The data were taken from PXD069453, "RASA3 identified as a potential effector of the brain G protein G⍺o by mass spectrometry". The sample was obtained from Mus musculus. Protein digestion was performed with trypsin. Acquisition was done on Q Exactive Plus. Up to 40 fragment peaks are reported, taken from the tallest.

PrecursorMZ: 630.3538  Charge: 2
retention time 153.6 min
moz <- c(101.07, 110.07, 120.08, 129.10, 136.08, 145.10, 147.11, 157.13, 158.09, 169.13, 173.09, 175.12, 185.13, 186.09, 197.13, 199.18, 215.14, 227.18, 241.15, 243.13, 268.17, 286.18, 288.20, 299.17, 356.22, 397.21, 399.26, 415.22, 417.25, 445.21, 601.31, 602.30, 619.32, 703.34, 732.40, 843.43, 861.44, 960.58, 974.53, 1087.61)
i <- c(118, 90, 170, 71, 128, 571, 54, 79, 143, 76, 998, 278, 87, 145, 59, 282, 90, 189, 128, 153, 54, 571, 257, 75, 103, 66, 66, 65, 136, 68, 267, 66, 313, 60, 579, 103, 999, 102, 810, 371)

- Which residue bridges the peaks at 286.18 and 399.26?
  It works out to 113.08, which fits leucine or isoleucine (L/I) (residue mass 113.08).

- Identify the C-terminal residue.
  It is arginine (R).

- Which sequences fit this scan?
  TALLELW[Oxidation]ELR
Chance of being right: 0.90

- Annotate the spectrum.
  a2 at 145.10, int AL-CO at 157.13, y1-NH3 at 158.09, b2 at 173.09, y1 at 175.12, int AL at 185.13, int LL-CO at 199.18, int LE-CO at 215.14, int LL at 227.18, int LE at 243.13, b3-H2O at 268.17, b3 at 286.18, y2 at 288.20, int LLE at 356.22, b4 at 399.26, y3 at 417.25, int ELW[Oxidation] at 445.21, y4-H2O at 601.31, y4 at 619.32, y5 at 732.40, y6-H2O at 843.43, y6 at 861.44, y7 at 974.53, y8 at 1087.61

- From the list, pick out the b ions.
  b2, b3 and b4.

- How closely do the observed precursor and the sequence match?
  The mass error is +0.7 ppm, as the calculated m/z is 630.3533.